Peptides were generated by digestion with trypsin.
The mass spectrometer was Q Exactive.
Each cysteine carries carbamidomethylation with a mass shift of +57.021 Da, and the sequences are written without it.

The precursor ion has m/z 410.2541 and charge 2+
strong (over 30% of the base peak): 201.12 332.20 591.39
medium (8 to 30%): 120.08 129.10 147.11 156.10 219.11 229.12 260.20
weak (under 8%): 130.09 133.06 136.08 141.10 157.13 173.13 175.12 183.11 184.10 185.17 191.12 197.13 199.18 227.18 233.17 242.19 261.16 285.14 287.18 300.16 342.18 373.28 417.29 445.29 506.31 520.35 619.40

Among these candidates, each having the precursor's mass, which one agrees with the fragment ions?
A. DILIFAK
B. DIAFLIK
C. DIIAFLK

B, DIAFLIK. Compare the matched b and y ions: 3 for A, 7 for B and 4 for C.

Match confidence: 99%
Fragment annotation: 147.11 -> y1; 260.20 -> y2; 373.28 -> y3; 520.35 -> y4; 591.39 -> y5; 229.12 -> b2; 300.16 -> b3; 129.10 -> y1-H2O; 130.09 -> y1-NH3; 242.19 -> y2-H2O; 201.12 -> a2; 191.12 -> int AF-CO; 199.18 -> int LI-CO; 219.11 -> int AF; 227.18 -> int LI; 233.17 -> int FL-CO; 261.16 -> int FL; 332.20 -> int IAF; 445.29 -> int IAFL; 120.08 -> F immonium